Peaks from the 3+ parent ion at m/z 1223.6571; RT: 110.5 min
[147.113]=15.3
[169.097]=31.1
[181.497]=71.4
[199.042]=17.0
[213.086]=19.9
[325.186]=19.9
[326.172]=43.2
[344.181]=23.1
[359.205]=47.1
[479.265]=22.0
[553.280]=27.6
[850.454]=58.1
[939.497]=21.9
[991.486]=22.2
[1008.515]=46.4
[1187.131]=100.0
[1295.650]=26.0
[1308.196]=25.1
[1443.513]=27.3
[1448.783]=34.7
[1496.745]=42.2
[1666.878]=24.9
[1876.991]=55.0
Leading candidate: ETLLGATSPAIELPLGGATPLGLSGGSSLGTPSLGHPSR (confidence 0.90)
Modifications: none; Elemental formula: C160H266N44O54; Monoisotopic mass: 3667.9421 Da; Error: +2.0 ppm; Bond coverage: 10 of 38; Source protein: Transmembrane protein (TGME49_241240, S8GFM4); Residues: 619-657; Organism: Toxoplasma gondii; Order taken from the database: E1-L3, L4-S8, P9-I11, E12-L13, P14-T19, P20-L23, S24-L29, G30-T31, P32-L34, G35-H36, P37-R39
Explained peaks: 359.205 y3, 553.280 y5, 850.454 y8, 1008.515 y10, 1496.745 y16, 1876.991 y20, 1187.131 y26 2+, 1308.196 y28 2+, 1448.783 y31 2+, 344.181 b3, 991.486 y10-NH3, 213.086 b2-H2O, 326.172 b3-H2O, 169.097 internal-PA, 325.186 internal-PLGG

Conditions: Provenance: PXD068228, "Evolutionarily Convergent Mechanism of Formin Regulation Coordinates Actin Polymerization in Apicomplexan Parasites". Organism of origin: Toxoplasma gondii ME49. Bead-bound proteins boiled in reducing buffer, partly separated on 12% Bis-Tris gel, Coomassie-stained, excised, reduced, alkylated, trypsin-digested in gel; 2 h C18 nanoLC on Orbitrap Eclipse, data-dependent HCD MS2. The sample: strain: ME49; extract: in-gel tryptic digest. The protease here was trypsin. The instrument was Orbitrap Eclipse.